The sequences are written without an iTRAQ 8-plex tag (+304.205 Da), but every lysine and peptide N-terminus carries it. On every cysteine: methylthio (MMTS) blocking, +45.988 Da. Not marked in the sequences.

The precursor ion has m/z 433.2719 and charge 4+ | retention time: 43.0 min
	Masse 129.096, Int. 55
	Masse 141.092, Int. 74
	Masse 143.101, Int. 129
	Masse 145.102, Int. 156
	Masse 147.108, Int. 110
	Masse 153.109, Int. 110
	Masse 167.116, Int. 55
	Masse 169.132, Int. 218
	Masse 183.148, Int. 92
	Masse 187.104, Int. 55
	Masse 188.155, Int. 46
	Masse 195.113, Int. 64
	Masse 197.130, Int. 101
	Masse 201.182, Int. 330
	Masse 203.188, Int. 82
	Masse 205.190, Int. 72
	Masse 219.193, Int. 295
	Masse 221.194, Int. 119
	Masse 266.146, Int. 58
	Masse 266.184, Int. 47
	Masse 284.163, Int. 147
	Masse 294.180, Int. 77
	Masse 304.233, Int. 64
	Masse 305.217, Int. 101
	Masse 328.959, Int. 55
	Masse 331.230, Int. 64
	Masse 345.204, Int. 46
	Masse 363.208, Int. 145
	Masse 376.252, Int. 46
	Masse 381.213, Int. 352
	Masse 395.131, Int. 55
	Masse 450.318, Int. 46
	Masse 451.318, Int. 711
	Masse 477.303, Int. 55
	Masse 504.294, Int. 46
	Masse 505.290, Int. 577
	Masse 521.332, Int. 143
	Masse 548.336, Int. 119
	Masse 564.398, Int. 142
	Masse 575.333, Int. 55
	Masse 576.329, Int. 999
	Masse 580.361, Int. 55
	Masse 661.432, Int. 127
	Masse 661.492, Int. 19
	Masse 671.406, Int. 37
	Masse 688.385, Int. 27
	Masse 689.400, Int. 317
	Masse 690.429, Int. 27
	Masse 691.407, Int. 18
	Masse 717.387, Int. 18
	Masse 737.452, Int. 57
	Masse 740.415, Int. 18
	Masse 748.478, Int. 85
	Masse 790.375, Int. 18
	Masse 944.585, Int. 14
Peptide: EAALPPVSPLK 0.99
Modified residues: only the fixed ones
Elemental formula: C66[13C]14H136N18[15N]2O21
Cleavages seen: 7 of 10
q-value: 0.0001
Source protein: Eukaryotic translation initiation factor 4 gamma 1 (EIF4G1, Q04637)
Position in protein: 1224-1234
Observed mass: 1729.058 Da
Residues whose order the peaks leave open: E1-A2, P5-V7
Ion assignments:
	Masse 129.096, Int. 55 [?]
	Masse 141.092, Int. 74 [?]
	Masse 143.101, Int. 129 [?]
	Masse 145.102, Int. 156 [?]
	Masse 147.108, Int. 110 [?]
	Masse 153.109, Int. 110 [?]
	Masse 167.116, Int. 55 [internal PP-CO]
	Masse 169.132, Int. 218 [internal PV-CO]
	Masse 183.148, Int. 92 [?]
	Masse 187.104, Int. 55 [?]
	Masse 188.155, Int. 46 [?]
	Masse 195.113, Int. 64 [internal PP]
	Masse 197.130, Int. 101 [internal PV]
	Masse 201.182, Int. 330 [?]
	Masse 203.188, Int. 82 [?]
	Masse 205.190, Int. 72 [?]
	Masse 219.193, Int. 295 [?]
	Masse 221.194, Int. 119 [?]
	Masse 266.146, Int. 58 [?]
	Masse 266.184, Int. 47 [?]
	Masse 284.163, Int. 147 [?]
	Masse 294.180, Int. 77 [internal PPV]
	Masse 304.233, Int. 64 [?]
	Masse 305.217, Int. 101 [?]
	Masse 328.959, Int. 55 [?]
	Masse 331.230, Int. 64 [y3^2]
	Masse 345.204, Int. 46 [?]
	Masse 363.208, Int. 145 [?]
	Masse 376.252, Int. 46 [?]
	Masse 381.213, Int. 352 [internal PPVS]
	Masse 395.131, Int. 55 [?]
	Masse 450.318, Int. 46 [?]
	Masse 451.318, Int. 711 [y1]
	Masse 477.303, Int. 55 [?]
	Masse 504.294, Int. 46 [?]
	Masse 505.290, Int. 577 [b2]
	Masse 521.332, Int. 143 [y7^2]
	Masse 548.336, Int. 119 [a3]
	Masse 564.398, Int. 142 [y2]
	Masse 575.333, Int. 55 [?]
	Masse 576.329, Int. 999 [b3]
	Masse 580.361, Int. 55 [?]
	Masse 661.432, Int. 127 [?]
	Masse 661.492, Int. 19 [?]
	Masse 671.406, Int. 37 [b4-H2O]
	Masse 688.385, Int. 27 [?]
	Masse 689.400, Int. 317 [?]
	Masse 690.429, Int. 27 [?]
	Masse 691.407, Int. 18 [?]
	Masse 717.387, Int. 18 [?]
	Masse 737.452, Int. 57 [?]
	Masse 740.415, Int. 18 [?]
	Masse 748.478, Int. 85 [y4]
	Masse 790.375, Int. 18 [?]
	Masse 944.585, Int. 14 [?]

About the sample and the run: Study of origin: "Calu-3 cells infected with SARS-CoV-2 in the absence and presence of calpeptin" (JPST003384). Sample: Homo sapiens. Recorded for this sample: strain: Calu-3; material: cells. The protein sample was treated with trypsin for digestion. Recorded on TripleTOF 5600.